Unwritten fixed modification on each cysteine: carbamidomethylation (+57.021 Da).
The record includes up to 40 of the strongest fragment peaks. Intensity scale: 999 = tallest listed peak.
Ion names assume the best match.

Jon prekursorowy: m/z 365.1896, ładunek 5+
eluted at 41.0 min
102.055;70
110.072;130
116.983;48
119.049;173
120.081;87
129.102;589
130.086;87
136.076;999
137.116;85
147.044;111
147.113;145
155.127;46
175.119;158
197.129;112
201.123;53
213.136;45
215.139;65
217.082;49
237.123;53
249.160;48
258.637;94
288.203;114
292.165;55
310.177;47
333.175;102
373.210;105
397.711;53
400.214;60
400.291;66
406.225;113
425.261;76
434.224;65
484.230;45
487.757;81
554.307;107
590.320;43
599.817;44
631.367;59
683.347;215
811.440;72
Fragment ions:
136.076,immonium Y
683.347,y5
175.119,y1
110.072,immonium H
288.203,y2
406.225,y6++
554.307,y4
333.175,y5-H2O++
487.757,y7++
425.261,y3
811.440,y6
102.055,immonium E
292.165,b2
397.711,y6-NH3++
213.136,y3++
599.817,y9-NH3++
Proposed peptides:
* YKDEAQLYKEEHLR - 99%
Error: +3.2 ppm; Source protein: Exocyst complex component 3 (EXOC3, O60645); Position in protein: 465-478; Organism: Homo sapiens; Stretches of unproven order: Y1-K2, D3-L7

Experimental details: Taxonomy: Homo sapiens. Recorded for this sample: material: breast tumour tissue (FFPE) spiked with super-SILAC mix. The proteins were cleaved with trypsin. Fragmentation used: HCD.